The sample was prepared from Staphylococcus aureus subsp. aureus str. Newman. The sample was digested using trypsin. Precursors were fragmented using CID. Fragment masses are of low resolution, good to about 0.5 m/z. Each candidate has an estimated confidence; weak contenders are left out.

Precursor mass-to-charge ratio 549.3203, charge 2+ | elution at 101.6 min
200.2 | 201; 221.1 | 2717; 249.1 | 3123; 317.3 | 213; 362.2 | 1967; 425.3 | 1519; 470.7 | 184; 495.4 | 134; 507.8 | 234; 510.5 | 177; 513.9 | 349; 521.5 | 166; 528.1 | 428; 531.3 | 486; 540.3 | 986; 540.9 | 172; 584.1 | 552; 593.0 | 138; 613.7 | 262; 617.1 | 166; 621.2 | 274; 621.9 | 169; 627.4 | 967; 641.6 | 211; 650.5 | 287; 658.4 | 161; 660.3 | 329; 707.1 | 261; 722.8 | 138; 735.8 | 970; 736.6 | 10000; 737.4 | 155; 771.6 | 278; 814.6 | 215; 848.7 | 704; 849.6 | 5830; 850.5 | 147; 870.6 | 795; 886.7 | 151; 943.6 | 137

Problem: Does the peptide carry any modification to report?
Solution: Yes. Modification entry: a heavy SILAC label on K9.

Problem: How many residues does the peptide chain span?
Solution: A total of 9 residues.

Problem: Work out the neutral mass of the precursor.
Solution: Mass (neutral) 1096.626 Da, computed as (m/z − 1.00728) × 2.

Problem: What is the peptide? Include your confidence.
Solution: TFLPELIEK[Label:13C(6)15N(2)], high

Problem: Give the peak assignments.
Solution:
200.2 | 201 ?; 221.1 | 2717 a2; 249.1 | 3123 b2; 317.3 | 213 ?; 362.2 | 1967 b3; 425.3 | 1519 y7^2+; 470.7 | 184 ?; 495.4 | 134 ?; 507.8 | 234 ?; 510.5 | 177 ?; 513.9 | 349 ?; 521.5 | 166 ?; 528.1 | 428 ?; 531.3 | 486 ?; 540.3 | 986 p-H2O^2+; 540.9 | 172 ?; 584.1 | 552 ?; 593.0 | 138 ?; 613.7 | 262 ?; 617.1 | 166 ?; 621.2 | 274 ?; 621.9 | 169 ?; 627.4 | 967 ?; 641.6 | 211 ?; 650.5 | 287 ?; 658.4 | 161 ?; 660.3 | 329 ?; 707.1 | 261 ?; 722.8 | 138 ?; 735.8 | 970 ?; 736.6 | 10000 y6; 737.4 | 155 y6 isotope; 771.6 | 278 ?; 814.6 | 215 b7; 848.7 | 704 ?; 849.6 | 5830 y7; 850.5 | 147 y7 isotope; 870.6 | 795 ?; 886.7 | 151 ?; 943.6 | 137 b8

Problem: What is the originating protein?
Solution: Isoprenyl transferase (uppS, P60476), residues 102 to 110.